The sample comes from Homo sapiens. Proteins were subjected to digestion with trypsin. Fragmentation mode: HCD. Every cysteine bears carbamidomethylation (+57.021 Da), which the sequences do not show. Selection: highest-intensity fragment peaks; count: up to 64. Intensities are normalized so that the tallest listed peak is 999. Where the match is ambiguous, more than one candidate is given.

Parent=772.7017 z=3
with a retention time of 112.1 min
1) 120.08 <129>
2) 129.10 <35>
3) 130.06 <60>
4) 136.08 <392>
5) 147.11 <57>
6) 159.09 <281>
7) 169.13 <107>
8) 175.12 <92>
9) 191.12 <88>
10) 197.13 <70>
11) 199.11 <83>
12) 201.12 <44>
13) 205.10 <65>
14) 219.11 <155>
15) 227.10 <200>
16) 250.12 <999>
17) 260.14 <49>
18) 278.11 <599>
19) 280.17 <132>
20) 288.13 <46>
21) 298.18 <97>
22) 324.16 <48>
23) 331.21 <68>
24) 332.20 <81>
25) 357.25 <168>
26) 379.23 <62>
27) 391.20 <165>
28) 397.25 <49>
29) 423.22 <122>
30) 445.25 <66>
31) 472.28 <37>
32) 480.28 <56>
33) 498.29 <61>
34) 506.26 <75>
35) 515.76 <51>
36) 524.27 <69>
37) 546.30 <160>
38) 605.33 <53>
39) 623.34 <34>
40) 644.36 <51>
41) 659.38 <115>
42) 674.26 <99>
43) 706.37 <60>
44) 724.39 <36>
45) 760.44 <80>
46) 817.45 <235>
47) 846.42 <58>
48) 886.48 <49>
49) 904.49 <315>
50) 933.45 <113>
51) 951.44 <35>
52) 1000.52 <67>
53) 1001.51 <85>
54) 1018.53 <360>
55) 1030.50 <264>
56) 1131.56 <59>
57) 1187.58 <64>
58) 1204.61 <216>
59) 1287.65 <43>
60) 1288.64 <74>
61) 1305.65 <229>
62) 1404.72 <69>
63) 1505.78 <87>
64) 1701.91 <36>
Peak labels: 136.08 -> Y immonium; 1030.50 -> y10; 357.25 -> y3; 219.11 -> b2; 120.08 -> F immonium; 933.45 -> y9; 191.12 -> a2; 332.20 -> b3; 1131.56 -> y11; 846.42 -> y8; 147.11 -> y1; 515.76 -> y10²⁺; 644.36 -> y6; 472.28 -> y4; 129.10 -> y1-H2O; 951.44 -> b8
Candidates:
#1 FALLMTNCYATPSSN[+0.9840]ATDPLK, probability 98%
Chemical formula: C101H158N24O34S2
Precursor mass error: +0.8 ppm
Matched intensity: 22%
Cleavages seen: 11 of 20
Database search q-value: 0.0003
Source protein: Uromodulin (UMOD, P07911)
Protein's organism: Homo sapiens
Order not shown by the fragments: F1-A2, L4-C8, Y9-A10, S14-N15, A16-T17, P19-L20